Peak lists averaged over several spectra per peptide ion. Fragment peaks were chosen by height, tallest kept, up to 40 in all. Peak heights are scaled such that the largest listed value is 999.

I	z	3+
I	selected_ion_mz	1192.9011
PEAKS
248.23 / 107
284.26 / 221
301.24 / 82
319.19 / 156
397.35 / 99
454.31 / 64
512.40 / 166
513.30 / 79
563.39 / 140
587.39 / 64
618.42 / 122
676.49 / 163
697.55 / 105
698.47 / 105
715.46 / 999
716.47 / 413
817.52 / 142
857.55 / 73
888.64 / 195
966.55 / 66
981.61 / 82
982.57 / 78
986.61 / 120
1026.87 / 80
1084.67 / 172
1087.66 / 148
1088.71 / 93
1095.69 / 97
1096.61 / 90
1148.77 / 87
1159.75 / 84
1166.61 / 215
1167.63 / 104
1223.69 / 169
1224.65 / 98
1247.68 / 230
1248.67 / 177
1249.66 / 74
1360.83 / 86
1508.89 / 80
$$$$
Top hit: HTAPGVLSM(+15.99)ANAGPNTN(+0.98)GSQFFIC(+57.02)TVATPWLDGK (confidence 0.65); or HTAPGVLSM(+15.99)ANAGPN(+0.98)TNGSQFFIC(+57.02)TVATPWLDGK (confidence 0.10); or HTAPGVLSM(+15.99)ANAGPNTNGSQ(+0.98)FFIC(+57.02)TVATPWLDGK (confidence 0.10)
Interpreted peaks (best match):
715.46,y6
716.47,y6 isotope
1247.68,y11
1166.61,b12
1248.67,y11 isotope
1223.69,b13
676.49,b7
319.19,y3
1087.66,y10
563.39,b6
618.42,y5
986.61,y9
698.47,y6-NH3
1167.63,b12 isotope
1224.65,b13 isotope
1095.69,b11
1088.71,y10 isotope
1360.83,y12
301.24,y3-H2O
981.61,b10

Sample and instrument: The material is from Zea mays. Fragmentation | HCD. Fragment masses are of low resolution, good to about 0.5 m/z.